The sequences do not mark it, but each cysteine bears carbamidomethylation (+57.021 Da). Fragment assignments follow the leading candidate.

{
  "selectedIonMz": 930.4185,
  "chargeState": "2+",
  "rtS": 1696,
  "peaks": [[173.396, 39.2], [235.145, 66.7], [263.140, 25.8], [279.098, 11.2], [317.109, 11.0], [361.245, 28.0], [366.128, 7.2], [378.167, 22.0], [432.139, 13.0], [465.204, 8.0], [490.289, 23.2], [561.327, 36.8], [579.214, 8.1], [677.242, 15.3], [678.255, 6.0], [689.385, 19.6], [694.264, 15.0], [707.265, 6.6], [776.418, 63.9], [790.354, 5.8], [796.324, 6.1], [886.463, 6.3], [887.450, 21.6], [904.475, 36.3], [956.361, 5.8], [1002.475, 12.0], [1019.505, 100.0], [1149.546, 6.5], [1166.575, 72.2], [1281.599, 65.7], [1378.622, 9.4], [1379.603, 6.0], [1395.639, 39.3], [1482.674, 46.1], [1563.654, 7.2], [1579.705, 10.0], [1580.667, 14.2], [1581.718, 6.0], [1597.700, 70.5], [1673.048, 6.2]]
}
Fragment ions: 361.245 is y3, 490.289 is y4, 561.327 is y5, 689.385 is y6, 776.418 is y7, 904.475 is y8, 1019.505 is y9, 1166.575 is y10, 1281.599 is y11, 1395.639 is y12, 1482.674 is y13, 1597.700 is y14, 263.140 is b2, 378.167 is b3, 465.204 is b4, 694.264 is b6, 956.361 is b8, 886.463 is y8-H2O, 887.450 is y8-NH3, 1002.475 is y9-NH3, 1149.546 is y10-NH3, 1378.622 is y12-NH3, 1579.705 is y14-H2O, 1580.667 is y14-NH3, 790.354 is y14-H2O^2, 677.242 is b6-NH3, 235.145 is a2, 279.098 is YD internal, 317.109 is DSN internal, 366.128 is YDS internal, 432.139 is DSND internal
Call: VYDSNDFDQSQAETLK, confident
Modifications: none
Elemental formula: C79H118N20O32
Calculated mass: 1858.8221 Da
Precursor mass error: +0.2 ppm
Explained intensity: 91%
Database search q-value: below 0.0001
Protein match: Leucine-specific-binding protein (livK, A0A0D8FQH3)
Residues: 191-206
Measured neutral mass: 1858.822 Da
Cleavage: one end was not made by the enzyme
Residues whose order the peaks leave open: V1-Y2, T14-K16

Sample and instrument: The origin of the sample is Ferrimicrobium acidiphilum DSM 19497. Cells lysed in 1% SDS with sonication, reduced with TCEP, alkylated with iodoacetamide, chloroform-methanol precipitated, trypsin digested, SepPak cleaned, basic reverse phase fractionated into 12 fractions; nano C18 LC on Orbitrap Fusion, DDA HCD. The sample: run type: fraction series; strain: DSM 19497; material: cells; fraction: basic reverse phase fraction 04. Cleaved with trypsin. Acquisition: HCD on Orbitrap Fusion.